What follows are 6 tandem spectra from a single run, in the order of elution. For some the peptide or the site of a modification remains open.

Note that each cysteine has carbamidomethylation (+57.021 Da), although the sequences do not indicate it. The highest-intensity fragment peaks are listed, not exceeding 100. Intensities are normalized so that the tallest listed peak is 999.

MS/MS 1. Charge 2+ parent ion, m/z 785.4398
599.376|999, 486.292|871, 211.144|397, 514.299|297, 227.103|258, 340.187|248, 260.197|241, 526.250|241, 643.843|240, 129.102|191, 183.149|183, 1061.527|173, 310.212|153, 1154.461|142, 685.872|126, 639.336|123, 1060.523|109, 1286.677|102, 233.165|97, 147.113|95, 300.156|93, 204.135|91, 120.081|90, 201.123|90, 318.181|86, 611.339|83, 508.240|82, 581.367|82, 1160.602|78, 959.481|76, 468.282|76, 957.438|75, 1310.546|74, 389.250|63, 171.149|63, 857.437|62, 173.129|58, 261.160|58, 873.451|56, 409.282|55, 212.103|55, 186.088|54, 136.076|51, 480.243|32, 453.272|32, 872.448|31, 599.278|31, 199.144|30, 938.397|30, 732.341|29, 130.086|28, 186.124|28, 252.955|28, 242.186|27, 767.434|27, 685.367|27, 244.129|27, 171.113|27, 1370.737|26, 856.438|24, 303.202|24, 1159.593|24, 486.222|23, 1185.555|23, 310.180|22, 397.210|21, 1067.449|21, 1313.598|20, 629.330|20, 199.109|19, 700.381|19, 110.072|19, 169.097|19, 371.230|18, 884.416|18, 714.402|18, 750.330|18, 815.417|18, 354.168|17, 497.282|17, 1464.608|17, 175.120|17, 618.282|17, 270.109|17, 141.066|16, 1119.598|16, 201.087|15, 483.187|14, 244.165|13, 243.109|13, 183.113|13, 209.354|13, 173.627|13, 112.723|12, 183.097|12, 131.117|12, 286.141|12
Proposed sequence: VVPLVTSGSVDPNVGK as its M+2 isotope (prob. 90%)
Modified residues: none
Organism: Nematostella vectensis
Annotation: 147.11: y1; 204.14: y2; 303.20: y3; 514.30: y5; 629.33: y6; 815.42: y8; 872.45: y9; 959.48: y10; 480.24: y10²⁺; 1060.52: y11; 1159.59: y12; 685.37: y14²⁺; 199.14: b2; 409.28: b4; 129.10: y1-H2O; 130.09: y1-NH3; 186.12: y2-H2O; 171.15: a2; 685.87: y14²⁺ M+1; 873.45: y9 M+1; 1061.53: y11 M+1; 1160.60: y12 M+1

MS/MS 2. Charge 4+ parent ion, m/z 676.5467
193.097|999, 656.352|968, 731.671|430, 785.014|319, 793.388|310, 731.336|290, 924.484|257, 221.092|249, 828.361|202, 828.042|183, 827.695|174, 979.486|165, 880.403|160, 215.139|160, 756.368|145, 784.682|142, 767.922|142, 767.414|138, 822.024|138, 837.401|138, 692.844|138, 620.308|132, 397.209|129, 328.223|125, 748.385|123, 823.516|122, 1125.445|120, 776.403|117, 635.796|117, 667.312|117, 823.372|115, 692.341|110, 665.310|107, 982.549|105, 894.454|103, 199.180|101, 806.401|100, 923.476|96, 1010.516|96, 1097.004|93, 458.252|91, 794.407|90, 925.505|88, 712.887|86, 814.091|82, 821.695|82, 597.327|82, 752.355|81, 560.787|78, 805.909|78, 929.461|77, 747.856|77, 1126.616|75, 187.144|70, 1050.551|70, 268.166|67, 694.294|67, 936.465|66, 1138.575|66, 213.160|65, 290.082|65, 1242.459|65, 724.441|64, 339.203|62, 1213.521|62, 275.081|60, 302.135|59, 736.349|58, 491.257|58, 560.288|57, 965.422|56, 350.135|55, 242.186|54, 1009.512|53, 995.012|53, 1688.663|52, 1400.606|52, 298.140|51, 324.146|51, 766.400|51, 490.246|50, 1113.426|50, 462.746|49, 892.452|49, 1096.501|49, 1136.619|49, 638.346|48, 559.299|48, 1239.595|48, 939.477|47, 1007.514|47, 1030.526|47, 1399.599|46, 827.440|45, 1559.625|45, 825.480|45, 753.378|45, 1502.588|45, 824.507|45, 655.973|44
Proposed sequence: GYECPEERDYYPYWHPTPWR as its M+2 isotope (prob. 99%)
Modified residues: only the fixed ones
Organism: Nematostella vectensis
Annotation: 458.25: y3; 559.30: y4; 656.35: y5; 397.21: y6²⁺; 979.49: y7; 490.25: y7²⁺; 1239.60: y9; 620.31: y9²⁺; 655.97: y14³⁺; 1096.50: y16²⁺; 731.34: y16³⁺; 784.68: y17³⁺; 827.70: y18³⁺; 221.09: b2; 350.14: b3; 638.35: y5-H2O; 193.10: a2; 731.67: y16³⁺ M+1; 785.01: y17³⁺ M+1; 1097.00: y16²⁺ M+1

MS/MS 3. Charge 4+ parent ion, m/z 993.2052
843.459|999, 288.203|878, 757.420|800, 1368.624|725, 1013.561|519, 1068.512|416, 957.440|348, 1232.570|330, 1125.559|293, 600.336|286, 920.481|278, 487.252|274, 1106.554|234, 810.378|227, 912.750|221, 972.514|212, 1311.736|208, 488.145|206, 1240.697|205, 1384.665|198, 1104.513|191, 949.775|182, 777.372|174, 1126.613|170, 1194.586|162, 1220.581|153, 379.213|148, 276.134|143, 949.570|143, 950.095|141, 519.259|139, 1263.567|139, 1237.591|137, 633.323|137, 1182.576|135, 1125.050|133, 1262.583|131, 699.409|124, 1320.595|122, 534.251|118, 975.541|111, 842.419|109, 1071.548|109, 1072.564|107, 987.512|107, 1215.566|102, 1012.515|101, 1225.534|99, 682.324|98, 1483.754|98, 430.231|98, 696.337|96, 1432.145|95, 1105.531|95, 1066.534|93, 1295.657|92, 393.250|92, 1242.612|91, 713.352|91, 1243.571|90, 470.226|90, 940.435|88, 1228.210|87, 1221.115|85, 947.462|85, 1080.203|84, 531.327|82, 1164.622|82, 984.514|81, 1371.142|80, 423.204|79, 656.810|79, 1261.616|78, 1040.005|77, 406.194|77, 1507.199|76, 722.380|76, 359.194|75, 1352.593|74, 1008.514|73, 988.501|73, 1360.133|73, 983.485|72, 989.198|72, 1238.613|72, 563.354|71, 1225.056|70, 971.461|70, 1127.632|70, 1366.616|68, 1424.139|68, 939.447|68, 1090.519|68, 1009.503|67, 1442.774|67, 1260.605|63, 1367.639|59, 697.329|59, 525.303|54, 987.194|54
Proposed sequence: NFKEYQFFQPDCDLGGGAHCIVFMWYPEKDLR as its M+2 isotope (prob. 98%)
Modified residues: only the fixed ones
Organism: Nematostella vectensis
Annotation: 288.20: y2; 531.33: y4; 757.42: y6; 379.21: y6²⁺; 920.48: y7; 1106.55: y8; 1237.59: y9; 1384.67: y10; 1483.75: y11; 947.46: y14²⁺; 1040.01: y17²⁺; 1068.51: y18²⁺; 1125.05: y19²⁺; 1182.58: y20²⁺; 1262.58: y21²⁺; 1368.62: y23²⁺; 912.75: y23³⁺; 519.26: b4; 682.32: b5; 810.38: b6; 957.44: b7; 1104.51: b8; 1232.57: b9; 1220.58: y9-NH3; 1367.64: y10-NH3; 1360.13: y23-NH3²⁺; 1424.14: y24-NH3²⁺; 939.45: b7-H2O; 940.44: b7-NH3; 470.23: b7-H2O²⁺; 1215.57: b9-NH3; 656.81: b10-NH3²⁺; 276.13: internal QF; 423.20: internal QFF; 488.15: internal PDCD; 1125.56: y19²⁺ M+1

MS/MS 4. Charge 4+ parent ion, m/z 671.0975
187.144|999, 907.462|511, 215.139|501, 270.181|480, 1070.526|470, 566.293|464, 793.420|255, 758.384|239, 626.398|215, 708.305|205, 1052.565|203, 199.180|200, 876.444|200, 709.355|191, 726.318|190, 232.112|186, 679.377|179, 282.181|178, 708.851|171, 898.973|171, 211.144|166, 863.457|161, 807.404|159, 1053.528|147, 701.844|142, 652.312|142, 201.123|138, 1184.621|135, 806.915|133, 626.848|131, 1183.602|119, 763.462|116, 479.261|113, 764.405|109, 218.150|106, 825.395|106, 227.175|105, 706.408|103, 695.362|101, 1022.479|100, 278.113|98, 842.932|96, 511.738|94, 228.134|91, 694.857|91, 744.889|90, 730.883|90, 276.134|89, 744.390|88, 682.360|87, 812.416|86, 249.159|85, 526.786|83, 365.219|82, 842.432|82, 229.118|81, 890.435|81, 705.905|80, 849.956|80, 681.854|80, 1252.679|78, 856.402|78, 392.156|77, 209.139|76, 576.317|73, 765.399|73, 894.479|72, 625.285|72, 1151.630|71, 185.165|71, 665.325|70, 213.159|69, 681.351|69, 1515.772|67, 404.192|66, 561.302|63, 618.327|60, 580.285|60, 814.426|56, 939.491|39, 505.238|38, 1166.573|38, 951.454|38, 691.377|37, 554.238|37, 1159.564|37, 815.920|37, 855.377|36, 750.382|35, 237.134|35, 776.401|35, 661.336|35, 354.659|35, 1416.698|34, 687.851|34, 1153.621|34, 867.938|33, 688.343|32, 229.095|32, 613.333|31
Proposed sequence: HVAMDATVQSLFQTVSAMHPQLLR as its M+1 isotope (prob. 90%)
Modified residues: none
Organism: Nematostella vectensis
Annotation: 626.40: y5; 763.46: y6; 1052.57: y9; 526.79: y9²⁺; 1151.63: y10; 576.32: y10²⁺; 1252.68: y11; 626.85: y11²⁺; 764.41: y13²⁺; 237.13: b2; 554.24: b5; 625.29: b6; 726.32: b7; 825.40: b8; 618.33: y11-NH3²⁺; 682.36: y12-NH3²⁺; 708.31: b7-H2O; 354.66: b7-H2O²⁺; 404.19: b8-H2O²⁺; 1022.48: b10-H2O; 511.74: b10-H2O²⁺; 209.14: a2

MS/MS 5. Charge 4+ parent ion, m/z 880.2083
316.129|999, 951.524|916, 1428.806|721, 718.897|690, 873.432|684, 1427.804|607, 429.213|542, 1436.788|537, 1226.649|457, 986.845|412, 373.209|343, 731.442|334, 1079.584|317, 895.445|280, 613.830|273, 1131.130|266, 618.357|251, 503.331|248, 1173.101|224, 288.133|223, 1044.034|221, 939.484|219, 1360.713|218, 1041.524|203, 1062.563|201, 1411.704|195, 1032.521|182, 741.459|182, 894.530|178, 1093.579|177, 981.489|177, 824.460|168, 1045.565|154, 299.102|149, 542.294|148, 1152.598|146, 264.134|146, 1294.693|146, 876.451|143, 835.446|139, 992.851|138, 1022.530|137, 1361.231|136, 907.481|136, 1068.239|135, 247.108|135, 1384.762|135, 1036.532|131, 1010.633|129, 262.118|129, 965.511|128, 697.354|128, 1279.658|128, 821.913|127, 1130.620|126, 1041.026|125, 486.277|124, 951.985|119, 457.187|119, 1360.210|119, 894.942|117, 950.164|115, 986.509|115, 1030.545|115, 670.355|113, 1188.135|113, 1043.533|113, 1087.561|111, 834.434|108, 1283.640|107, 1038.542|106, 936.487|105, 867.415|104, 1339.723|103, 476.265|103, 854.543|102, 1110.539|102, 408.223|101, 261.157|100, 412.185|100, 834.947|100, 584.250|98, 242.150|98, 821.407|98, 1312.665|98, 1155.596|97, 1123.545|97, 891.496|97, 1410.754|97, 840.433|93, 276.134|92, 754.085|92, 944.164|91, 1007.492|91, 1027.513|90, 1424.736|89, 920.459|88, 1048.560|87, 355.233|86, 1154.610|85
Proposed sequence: none found

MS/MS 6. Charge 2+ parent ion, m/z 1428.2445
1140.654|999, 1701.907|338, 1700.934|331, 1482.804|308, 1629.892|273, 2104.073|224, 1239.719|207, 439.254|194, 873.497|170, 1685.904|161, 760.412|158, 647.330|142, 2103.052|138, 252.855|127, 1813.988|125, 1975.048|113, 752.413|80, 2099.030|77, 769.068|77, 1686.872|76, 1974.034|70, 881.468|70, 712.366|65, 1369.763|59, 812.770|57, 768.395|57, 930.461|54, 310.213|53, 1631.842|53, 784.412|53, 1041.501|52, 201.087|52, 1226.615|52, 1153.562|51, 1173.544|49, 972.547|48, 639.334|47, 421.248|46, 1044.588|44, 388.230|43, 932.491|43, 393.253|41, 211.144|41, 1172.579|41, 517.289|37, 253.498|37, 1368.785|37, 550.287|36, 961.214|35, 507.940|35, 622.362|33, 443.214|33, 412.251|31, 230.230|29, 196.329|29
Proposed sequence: EALEPLVECIAFNEVPAVLLMQNVR as its M+1 isotope (prob. 98%)
Modified residues: only the fixed ones
Organism: Nematostella vectensis
Annotation: 388.23: y3; 647.33: y5; 760.41: y6; 873.50: y7; 972.55: y8; 1140.65: y10; 1239.72: y11; 1368.79: y12; 1482.80: y13; 1629.89: y14; 1700.93: y15; 1813.99: y16; 1974.03: y17; 2103.05: y18; 201.09: b2; 443.21: b4; 752.41: b7; 881.47: b8; 1041.50: b9; 211.14: internal PL; 310.21: internal PLV; 439.25: internal EPLV; 712.37: internal PLVECI; 1975.05: y17 M+1; 2104.07: y18 M+1

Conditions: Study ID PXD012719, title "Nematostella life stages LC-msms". The sample material stems from Nematostella vectensis. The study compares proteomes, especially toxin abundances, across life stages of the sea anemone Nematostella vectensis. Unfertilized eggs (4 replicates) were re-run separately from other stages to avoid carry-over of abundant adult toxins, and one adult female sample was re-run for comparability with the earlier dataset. Digested with trypsin. MS/MS on Q Exactive, fragmentation by HCD.